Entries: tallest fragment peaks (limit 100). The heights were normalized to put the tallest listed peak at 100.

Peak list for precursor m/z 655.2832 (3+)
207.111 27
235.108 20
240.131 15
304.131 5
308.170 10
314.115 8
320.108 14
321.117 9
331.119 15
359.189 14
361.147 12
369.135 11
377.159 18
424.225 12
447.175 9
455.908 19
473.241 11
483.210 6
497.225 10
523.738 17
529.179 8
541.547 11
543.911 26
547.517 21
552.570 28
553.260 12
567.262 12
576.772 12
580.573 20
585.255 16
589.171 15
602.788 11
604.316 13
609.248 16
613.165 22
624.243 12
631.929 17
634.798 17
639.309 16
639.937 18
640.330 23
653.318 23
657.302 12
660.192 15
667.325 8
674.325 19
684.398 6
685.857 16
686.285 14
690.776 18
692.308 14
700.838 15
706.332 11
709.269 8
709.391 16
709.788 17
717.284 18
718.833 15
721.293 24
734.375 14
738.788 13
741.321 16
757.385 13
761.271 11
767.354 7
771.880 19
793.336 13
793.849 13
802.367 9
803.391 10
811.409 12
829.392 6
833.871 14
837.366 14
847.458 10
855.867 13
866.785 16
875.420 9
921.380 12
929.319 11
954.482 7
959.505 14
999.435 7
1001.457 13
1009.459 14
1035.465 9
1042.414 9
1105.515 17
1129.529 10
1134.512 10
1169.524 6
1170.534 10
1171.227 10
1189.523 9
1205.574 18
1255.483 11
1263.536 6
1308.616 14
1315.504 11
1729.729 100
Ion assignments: y5 (667.325), y8 (1009.459), y9 (1169.524), y9^2+ (585.255), y10^2+ (634.798), y13^2+ (793.336), y15 (1729.729), b2 (235.108), y9-CH4SO (1105.515), y9-CH4SO^2+ (553.260), y10-CH4SO^2+ (602.788), b4-H2O (361.147), a2 (207.111)
Interpretation: SFGSGEMVC[Carbamidomethyl]GERPM[Oxidation]FEK
Chance of being right: 90%
Mods: carbamidomethylation on C9 and oxidation on M14
Error: +0.2 ppm
Share of listed intensity explained: 19%
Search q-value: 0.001
Precursor neutral mass: 1962.828 Da
Residues whose order the peaks leave open: S1-F2, G3-S4, G5-M7, G10-R12, P13-K17

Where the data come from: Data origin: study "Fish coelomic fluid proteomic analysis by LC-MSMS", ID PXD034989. Peptides were produced with trypsin as the protease. Analysis was carried out on timsTOF Pro.